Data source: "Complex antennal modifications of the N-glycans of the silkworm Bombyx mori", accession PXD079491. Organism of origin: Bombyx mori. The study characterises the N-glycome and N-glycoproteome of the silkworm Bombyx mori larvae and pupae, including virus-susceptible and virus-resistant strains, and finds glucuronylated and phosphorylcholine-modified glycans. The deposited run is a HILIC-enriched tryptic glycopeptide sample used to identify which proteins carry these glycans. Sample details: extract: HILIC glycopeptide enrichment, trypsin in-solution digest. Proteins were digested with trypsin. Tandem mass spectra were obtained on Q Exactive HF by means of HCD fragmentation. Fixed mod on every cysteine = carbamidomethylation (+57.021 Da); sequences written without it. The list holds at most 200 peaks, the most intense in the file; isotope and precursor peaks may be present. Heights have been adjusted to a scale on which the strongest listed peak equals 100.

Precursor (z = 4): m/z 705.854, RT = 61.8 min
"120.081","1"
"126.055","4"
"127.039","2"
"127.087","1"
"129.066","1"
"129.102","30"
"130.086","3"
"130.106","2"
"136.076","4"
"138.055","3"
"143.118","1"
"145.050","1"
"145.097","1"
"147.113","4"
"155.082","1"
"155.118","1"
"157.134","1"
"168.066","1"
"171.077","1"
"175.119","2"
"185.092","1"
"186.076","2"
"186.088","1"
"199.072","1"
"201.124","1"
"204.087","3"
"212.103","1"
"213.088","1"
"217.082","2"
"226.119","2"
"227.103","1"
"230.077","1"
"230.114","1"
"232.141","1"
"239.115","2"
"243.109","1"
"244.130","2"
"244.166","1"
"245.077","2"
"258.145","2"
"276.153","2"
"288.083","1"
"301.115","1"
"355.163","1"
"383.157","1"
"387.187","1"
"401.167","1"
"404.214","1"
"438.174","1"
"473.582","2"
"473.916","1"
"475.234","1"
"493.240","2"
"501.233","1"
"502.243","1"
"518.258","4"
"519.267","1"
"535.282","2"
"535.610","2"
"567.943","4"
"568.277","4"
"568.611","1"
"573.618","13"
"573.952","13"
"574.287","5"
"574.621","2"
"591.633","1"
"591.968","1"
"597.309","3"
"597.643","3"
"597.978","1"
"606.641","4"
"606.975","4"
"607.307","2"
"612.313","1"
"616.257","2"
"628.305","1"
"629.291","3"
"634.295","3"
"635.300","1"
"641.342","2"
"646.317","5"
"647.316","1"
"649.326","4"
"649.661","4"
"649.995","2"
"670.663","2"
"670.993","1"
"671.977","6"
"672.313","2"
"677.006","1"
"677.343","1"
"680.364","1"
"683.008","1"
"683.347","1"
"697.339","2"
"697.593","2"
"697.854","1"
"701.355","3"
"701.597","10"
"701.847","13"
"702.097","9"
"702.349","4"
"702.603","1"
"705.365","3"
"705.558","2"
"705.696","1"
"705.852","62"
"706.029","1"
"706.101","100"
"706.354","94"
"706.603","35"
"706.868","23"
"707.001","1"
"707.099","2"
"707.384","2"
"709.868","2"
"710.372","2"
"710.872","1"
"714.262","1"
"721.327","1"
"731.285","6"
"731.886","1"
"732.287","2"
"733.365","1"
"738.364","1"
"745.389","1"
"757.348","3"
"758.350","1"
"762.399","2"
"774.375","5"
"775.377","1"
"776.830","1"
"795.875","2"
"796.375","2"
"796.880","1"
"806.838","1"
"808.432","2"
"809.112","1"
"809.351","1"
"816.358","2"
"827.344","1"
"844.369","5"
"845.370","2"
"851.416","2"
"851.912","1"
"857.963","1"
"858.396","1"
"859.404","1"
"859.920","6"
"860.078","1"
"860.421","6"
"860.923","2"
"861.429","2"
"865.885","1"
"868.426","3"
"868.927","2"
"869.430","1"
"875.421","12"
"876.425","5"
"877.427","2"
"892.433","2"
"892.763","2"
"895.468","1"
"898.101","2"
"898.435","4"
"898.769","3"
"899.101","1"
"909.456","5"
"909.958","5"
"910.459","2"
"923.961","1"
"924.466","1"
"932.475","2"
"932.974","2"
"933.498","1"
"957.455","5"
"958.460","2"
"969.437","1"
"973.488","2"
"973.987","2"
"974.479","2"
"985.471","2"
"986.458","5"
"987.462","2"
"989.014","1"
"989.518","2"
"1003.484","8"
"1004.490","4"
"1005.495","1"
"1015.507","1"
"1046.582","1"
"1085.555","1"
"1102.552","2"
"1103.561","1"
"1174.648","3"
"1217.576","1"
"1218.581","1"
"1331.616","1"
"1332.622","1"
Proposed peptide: KDEAGDDIIKPVHANDVQTQQNQEK
How sure: high, 99%
Molecular formula: C117H190N36O45; Bonds covered: 21 of 24; Residues whose order the peaks leave open: E3-G5, P11-V12
Peaks accounted for: y1 = 147.113 | y2 = 276.153 | y3 = 404.214 | y4 = 518.258 | y5 = 646.317 | y6 = 774.375 | y7 = 875.421 | y8 = 1003.484 | y8(2+) = 502.243 | y9 = 1102.552 | y10 = 1217.576 | y11 = 1331.616 | y15(2+) = 868.426 | y16(2+) = 932.475 | y17(2+) = 989.014 | y24(3+) = 898.101 | b2 = 244.130 | b5 = 501.233 | b6 = 616.257 | b7 = 731.285 | b8 = 844.369 | b9 = 957.455 | b10 = 1085.555 | b12(2+) = 641.342 | b13(2+) = 709.868 | b13(3+) = 473.582 | b14(2+) = 745.389 | b16(2+) = 859.920 | b16(3+) = 573.618 | b17(2+) = 909.456 | b17(3+) = 606.641 | b18(2+) = 973.488 | b18(3+) = 649.326 | b19(3+) = 683.008 | y1-H2O = 129.102 | y1-NH3 = 130.086 | y2-H2O = 258.145 | y3-NH3 = 387.187 | y5-H2O = 628.305 | y5-NH3 = 629.291 | y6-NH3 = 757.348 | y7-NH3 = 858.396 | y8-H2O = 985.471 | y8-NH3 = 986.458 | y8-H2O(2+) = 493.240 | y16-NH3(2+) = 923.961 | b2-H2O = 226.119 | b2-NH3 = 227.103 | b3-H2O = 355.163 | b7-NH3 = 714.262 | b8-NH3 = 827.344 | b16-NH3(2+) = 851.416 | parent-H2O(4+) = 701.355 | parent-NH3(4+) = 701.597 | parent(4+) = 705.852 | internal-AG = 129.066 | internal-AN = 186.088 | internal-QT-H2O = 212.103 | internal-DE-CO = 217.082 | internal-ND = 230.077 | internal-QT = 230.114 | internal-QN = 243.109 | internal-DE = 245.077 | internal-GDD = 288.083 | internal-AND = 301.115 | internal-GDDI = 401.167 | internal-HAND = 438.174 | internal-PVHAN = 519.267 | internal-PVHAND = 634.295 | y1-H2O M+1 = 130.106 | b13(3+) M+1 = 473.916 | b16(3+) M+1 = 573.952 | b16(3+) M+2 = 574.287 | b16(3+) M+3 = 574.621 | b17(3+) M+1 = 606.975 | b17(3+) M+2 = 607.307 | internal-PVHAND M+1 = 635.300 | y5 M+1 = 647.316 | b18(3+) M+1 = 649.661 | b18(3+) M+2 = 649.995 | b19(3+) M+1 = 683.347 | parent-NH3(4+) M+1 = 701.847 | parent-NH3(4+) M+2 = 702.097 | parent-NH3(4+) M+3 = 702.349 | parent(4+) M+1 = 706.101 | parent(4+) M+2 = 706.354 | parent(4+) M+3 = 706.603 | b13(2+) M+1 = 710.372 | b13(2+) M+2 = 710.872 | b7 M+1 = 732.287 | y6-NH3 M+1 = 758.350 | y6 M+1 = 775.377 | b8 M+1 = 845.370 | b16-NH3(2+) M+1 = 851.912 | y7-NH3 M+1 = 859.404 | b16(2+) M+1 = 860.421 | b16(2+) M+2 = 860.923 | b16(2+) M+3 = 861.429 | y15(2+) M+1 = 868.927 | y15(2+) M+2 = 869.430 | y7 M+1 = 876.425 | y7 M+2 = 877.427 | y24(3+) M+1 = 898.435 | y24(3+) M+2 = 898.769 | y24(3+) M+3 = 899.101 | b17(2+) M+1 = 909.958 | b17(2+) M+2 = 910.459 | y16-NH3(2+) M+1 = 924.466 | y16(2+) M+1 = 932.974 | b9 M+1 = 958.460 | b18(2+) M+1 = 973.987 | y8-NH3 M+1 = 987.462 | y17(2+) M+1 = 989.518 | y8 M+1 = 1004.490 | y8 M+2 = 1005.495 | y9 M+1 = 1103.561 | y10 M+1 = 1218.581 | y11 M+1 = 1332.622